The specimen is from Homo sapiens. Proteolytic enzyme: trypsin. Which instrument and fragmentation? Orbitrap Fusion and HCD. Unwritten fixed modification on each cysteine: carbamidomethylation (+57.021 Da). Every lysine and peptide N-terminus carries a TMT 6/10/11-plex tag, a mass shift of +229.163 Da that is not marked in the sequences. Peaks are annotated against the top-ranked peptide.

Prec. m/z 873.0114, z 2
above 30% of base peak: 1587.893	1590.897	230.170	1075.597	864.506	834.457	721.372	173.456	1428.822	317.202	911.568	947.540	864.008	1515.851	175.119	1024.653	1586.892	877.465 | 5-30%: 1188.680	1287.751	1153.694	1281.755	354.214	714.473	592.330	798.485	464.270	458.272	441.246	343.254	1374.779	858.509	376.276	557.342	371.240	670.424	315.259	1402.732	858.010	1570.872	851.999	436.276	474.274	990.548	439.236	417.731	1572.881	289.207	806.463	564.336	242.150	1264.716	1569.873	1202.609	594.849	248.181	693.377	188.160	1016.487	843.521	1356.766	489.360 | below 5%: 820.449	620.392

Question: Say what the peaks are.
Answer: 175.119 -> y1; 230.170 -> whole tag; 242.150 -> LQ internal; 289.207 -> a1; 317.202 -> b1; 354.214 -> y3-17; 371.240 -> y3; 436.276 -> a2; 441.246 -> y4-17; 458.272 -> y4; 464.270 -> b2; 557.342 -> y5; 564.336 -> a3; 592.330 -> b3; 670.424 -> y6; 693.377 -> a4; 721.372 -> b4; 798.485 -> y7; 806.463 -> a5; 834.457 -> b5; 864.008 -> p-18^2+; 864.506 -> p-17^2+; 911.568 -> y8; 947.540 -> b6; 1024.653 -> y9; 1075.597 -> b7; 1153.694 -> y10; 1188.680 -> b8; 1264.716 -> y11-17; 1281.755 -> y11; 1287.751 -> b9; 1356.766 -> b10-18; 1374.779 -> b10; 1428.822 -> y12

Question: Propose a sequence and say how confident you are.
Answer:
* SFQEILQIVSPVR (0.99)